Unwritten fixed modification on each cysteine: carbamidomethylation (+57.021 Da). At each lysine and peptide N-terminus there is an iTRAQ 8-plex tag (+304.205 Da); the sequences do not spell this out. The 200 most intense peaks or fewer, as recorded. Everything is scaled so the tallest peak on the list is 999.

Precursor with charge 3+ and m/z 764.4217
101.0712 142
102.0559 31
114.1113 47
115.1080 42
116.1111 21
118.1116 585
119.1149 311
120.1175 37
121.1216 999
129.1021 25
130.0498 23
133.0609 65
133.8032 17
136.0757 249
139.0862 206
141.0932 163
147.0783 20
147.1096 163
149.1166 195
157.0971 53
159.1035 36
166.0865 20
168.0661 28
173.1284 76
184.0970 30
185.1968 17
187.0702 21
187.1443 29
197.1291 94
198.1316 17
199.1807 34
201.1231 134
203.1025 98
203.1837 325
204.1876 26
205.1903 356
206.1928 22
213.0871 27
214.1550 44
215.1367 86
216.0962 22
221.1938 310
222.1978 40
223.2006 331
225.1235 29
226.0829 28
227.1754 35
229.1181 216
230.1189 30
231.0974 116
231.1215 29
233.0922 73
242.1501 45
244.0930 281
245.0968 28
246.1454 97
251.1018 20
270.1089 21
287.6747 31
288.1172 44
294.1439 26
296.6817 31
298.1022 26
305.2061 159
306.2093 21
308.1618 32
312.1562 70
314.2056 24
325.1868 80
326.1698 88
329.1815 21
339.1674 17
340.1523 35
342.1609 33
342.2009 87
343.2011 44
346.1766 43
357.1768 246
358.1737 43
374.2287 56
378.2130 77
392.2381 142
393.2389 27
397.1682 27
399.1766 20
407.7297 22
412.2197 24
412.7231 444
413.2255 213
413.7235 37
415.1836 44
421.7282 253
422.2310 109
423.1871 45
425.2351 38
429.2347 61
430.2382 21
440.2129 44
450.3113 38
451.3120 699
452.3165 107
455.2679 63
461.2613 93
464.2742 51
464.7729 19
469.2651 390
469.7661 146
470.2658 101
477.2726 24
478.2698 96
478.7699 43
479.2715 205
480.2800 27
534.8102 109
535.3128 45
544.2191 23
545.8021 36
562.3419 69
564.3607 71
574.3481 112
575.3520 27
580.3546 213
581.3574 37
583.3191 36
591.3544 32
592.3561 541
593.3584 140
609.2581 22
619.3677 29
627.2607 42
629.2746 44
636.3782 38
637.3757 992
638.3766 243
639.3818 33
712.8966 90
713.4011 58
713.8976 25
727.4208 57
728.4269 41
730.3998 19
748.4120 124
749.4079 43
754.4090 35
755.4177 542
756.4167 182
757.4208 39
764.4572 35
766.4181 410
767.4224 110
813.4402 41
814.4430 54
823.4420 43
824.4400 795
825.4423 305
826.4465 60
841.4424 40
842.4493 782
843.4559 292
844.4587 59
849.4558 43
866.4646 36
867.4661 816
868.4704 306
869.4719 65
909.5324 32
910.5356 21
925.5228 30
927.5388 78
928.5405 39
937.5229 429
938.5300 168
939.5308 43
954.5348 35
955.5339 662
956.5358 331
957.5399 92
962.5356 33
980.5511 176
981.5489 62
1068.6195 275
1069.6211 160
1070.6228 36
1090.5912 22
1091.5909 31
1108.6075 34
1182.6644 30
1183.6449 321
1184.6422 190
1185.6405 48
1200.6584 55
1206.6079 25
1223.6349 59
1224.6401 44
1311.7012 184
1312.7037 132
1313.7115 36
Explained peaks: y1 +K 451.3120, y2 +E 580.3546, y3 +G 637.3757, y4 +E 766.4181, y5 +T 867.4661, y6 +L 980.5511, y7 +Q 1108.6075, y8 +D 1223.6349, b1 +S 392.2381, b2 +S 479.2715, b3 +L 592.3561, b4 +Y 755.4177, b5 +S 842.4493, b6 +I 955.5339, b7 +L 1068.6195, b8 +D 1183.6449, b9 +Q 1311.7012, y2-H2O 562.3419, y3-H2O 619.3677, y4-H2O 748.4120, y5-H2O 849.4558, y5-H2O^2 425.2351, y6-H2O 962.5356, y7-H2O 1090.5912, y7-NH3 1091.5909, y7-H2O^2 545.8021, y8-NH3 1206.6079, y12-H2O^2 841.4424, b2-H2O 461.2613, b3-H2O 574.3481, b5-H2O 824.4400, b6-H2O 937.5229, a3 564.3607, a4 727.4208, a6 927.5388, internal SL-CO 173.1284, internal EG 187.0702, internal LT-CO 187.1443, internal IL-CO 199.1807, internal SL 201.1231, internal TE-CO 203.1025, internal TE-H2O 213.0871, internal QL-CO 214.1550, internal LT 215.1367, internal DQ-CO 216.0962, internal IL 227.1754, internal LD 229.1181, internal TE 231.0974, internal YS-H2O 233.0922, internal QL 242.1501, internal DQ 244.0930, internal YS 251.1018, internal TEG-H2O 270.1089, internal TEG 288.1172, internal SIL 314.2056, internal ILD 342.2009, internal LDQ 357.1768, Imm-Q 101.0712, Imm-Y 136.0757, tag reporter 114.1113, tag reporter 115.1080, tag reporter 116.1111, tag reporter 118.1116, tag reporter 119.1149, tag reporter 120.1175, tag reporter 121.1216, internal LD isotope 230.1189, internal DQ isotope 245.0968, internal ILD isotope 343.2011, b1 isotope 393.2389, y1 isotope 452.3165, b3-H2O isotope 575.3520, y2 isotope 581.3574, b3 isotope 593.3584, y3 isotope 638.3766, y3 2nd isotope 639.3818, a4 isotope 728.4269, b4 isotope 756.4167, b4 2nd isotope 757.4208, y4 isotope 767.4224, b5-H2O isotope 825.4423, b5-H2O 2nd isotope 826.4465, b5 isotope 843.4559, b5 2nd isotope 844.4587, y5 isotope 868.4704, y5 2nd isotope 869.4719, a6 isotope 928.5405, b6-H2O isotope 938.5300, b6-H2O 2nd isotope 939.5308, b6 isotope 956.5358, b6 2nd isotope 957.5399, y6 isotope 981.5489, b7 isotope 1069.6211, b7 2nd isotope 1070.6228, b8 isotope 1184.6422, b8 2nd isotope 1185.6405, y8 isotope 1224.6401, b9 isotope 1312.7037, b9 2nd isotope 1313.7115
Candidate: SSLYSILDQLTEGEK - very strong
Monoisotopic mass: 2290.2518 Da; Share of listed intensity explained: 70%; Protein's organism: Penaeus vannamei; Measured neutral mass: 2290.243 Da; Specificity: one end was not made by the enzyme

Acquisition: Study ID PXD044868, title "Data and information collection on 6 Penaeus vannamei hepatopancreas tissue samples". The specimen is from Penaeus vannamei. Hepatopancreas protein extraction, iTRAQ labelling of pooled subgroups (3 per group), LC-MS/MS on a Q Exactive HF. Experimental condition: material: hepatopancreas; treatment: white spot syndrome virus infection; time: 12 h post infection. Proteolysis was carried out with trypsin. The data come from Q Exactive HF.